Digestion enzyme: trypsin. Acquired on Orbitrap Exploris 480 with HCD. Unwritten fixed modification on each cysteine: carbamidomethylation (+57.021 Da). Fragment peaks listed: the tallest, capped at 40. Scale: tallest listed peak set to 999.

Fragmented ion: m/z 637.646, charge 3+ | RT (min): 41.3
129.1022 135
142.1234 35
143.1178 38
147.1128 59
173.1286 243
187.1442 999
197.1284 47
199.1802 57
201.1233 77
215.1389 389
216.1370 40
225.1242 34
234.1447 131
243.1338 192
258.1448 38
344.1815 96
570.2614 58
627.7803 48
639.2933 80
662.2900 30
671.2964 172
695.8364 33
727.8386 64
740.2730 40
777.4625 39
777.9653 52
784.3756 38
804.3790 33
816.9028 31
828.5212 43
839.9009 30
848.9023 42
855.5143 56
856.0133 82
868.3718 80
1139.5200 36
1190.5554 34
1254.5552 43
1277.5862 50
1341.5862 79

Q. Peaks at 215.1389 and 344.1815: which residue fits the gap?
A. The distance between the peaks is 129.0426, which fits the residue mass of glutamate (E), 129.0426.

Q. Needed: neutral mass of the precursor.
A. Result 1909.916 Da; calc: (m/z − 1.00728) × 3.

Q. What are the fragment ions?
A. 147.1128 -> y1, 234.1447 -> y2, 740.2730 -> y6, 868.3718 -> y7, 1139.5200 -> y10, 570.2614 -> y10^2+, 1254.5552 -> y11, 627.7803 -> y11^2+, 1341.5862 -> y12, 671.2964 -> y12^2+, 727.8386 -> y13^2+, 784.3756 -> y14^2+, 848.9023 -> y15^2+, 215.1389 -> b2, 344.1815 -> b3, 129.1022 -> y1-H2O, 216.1370 -> y2-H2O, 804.3790 -> y7-CH4SO, 1190.5554 -> y11-CH4SO, 1277.5862 -> y12-CH4SO, 639.2933 -> y12-CH4SO^2+, 662.2900 -> y12-H2O^2+, 695.8364 -> y13-CH4SO^2+, 816.9028 -> y15-CH4SO^2+, 839.9009 -> y15-H2O^2+, 197.1284 -> b2-H2O, 187.1442 -> a2, 173.1286 -> internal IS-CO, 201.1233 -> internal IS, 225.1242 -> internal IE-H2O, 243.1338 -> internal IE, 258.1448 -> internal KE

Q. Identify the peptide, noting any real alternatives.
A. TIELISN[+0.9840]GTIKEDM[+15.9949]DSK [0.99]